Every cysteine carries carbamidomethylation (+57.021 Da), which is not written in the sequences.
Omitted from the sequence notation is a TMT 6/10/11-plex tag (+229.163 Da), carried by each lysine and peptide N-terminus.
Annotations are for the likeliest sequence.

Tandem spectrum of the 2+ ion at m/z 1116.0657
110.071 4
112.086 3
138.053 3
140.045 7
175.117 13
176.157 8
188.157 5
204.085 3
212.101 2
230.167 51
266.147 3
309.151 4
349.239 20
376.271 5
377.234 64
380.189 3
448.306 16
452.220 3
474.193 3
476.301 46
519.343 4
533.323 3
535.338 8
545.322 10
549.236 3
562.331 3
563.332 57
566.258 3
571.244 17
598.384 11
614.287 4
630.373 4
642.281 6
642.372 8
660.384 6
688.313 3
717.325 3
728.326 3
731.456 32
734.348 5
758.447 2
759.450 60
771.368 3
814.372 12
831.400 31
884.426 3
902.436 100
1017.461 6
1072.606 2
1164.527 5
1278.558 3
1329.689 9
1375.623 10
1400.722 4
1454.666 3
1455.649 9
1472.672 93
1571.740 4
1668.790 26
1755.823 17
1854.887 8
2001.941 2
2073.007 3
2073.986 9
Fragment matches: {"y1 +R": 175.12, "y3 +YN": 452.22, "y4 +N": 566.26, "y6 +PA": 734.35, "y7 +P": 831.40, "y8 +A": 902.44, "y9 +D": 1017.46, "y10 +F": 1164.53, "y11 +N": 1278.56, "y12 +P": 1375.62, "y12^2": 688.31, "y13 +P": 1472.67, "y14 +V": 1571.74, "y15 +P": 1668.79, "y16 +S": 1755.82, "y17 +V": 1854.89, "b1 +F": 377.23, "b2 +V": 476.30, "b3 +S": 563.33, "b4 +P": 660.38, "b5 +V": 759.45, "b10": 1329.69, "b11 +A": 1400.72, "y4-NH3": 549.24, "y6-NH3": 717.33, "y7-NH3": 814.37, "y13-H2O": 1454.67, "y13-NH3": 1455.65, "y13-NH3^2": 728.33, "b3-H2O": 545.32, "b4-H2O": 642.37, "a1": 349.24, "a2": 448.31, "a3": 535.34, "a5": 731.46, "int PN": 212.10, "int APP": 266.15, "int PPN": 309.15, "int PPAN": 380.19, "int PNFD": 474.19, "int PPNFD": 571.24, "int PPNFDA": 642.28, "immonium R-NH3": 112.09, "tag ion": 230.17}
Likeliest peptide: FVSPVPPNFDAPPANYNR
Match probability: 0.99
Lower-ranked matches: n/a
Mods: only the fixed ones | Molecular formula: C101[13C]4H152N25[15N]O28 | Calculated monoisotopic mass: 2230.1374 Da | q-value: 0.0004 | Protein match: Eukaryotic translation initiation factor 3 subunit L (v1g169424, A7SDW5) | Species: Nematostella vectensis | Residues whose order the peaks leave open: P13-A14, Y16-N17

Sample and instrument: The sample comes from Nematostella vectensis. The study defines the extracellular matrix proteome (matrisome) of the sea anemone Nematostella vectensis and how it changes across life stages. Decellularized mesoglea from planula larvae (3 dpf), primary polyps (10 dpf) and adults was analysed in biological triplicates by TMT9plex quantitative proteomics with high pH fractionation. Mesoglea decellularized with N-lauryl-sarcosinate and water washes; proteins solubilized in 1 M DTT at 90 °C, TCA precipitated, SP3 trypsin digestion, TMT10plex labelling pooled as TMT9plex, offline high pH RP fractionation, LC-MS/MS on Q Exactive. The sample: material: decellularized mesoglea (extracellular matrix). Proteins were proteolysed with trypsin. The mass spectrometer used for acquisition was Q Exactive.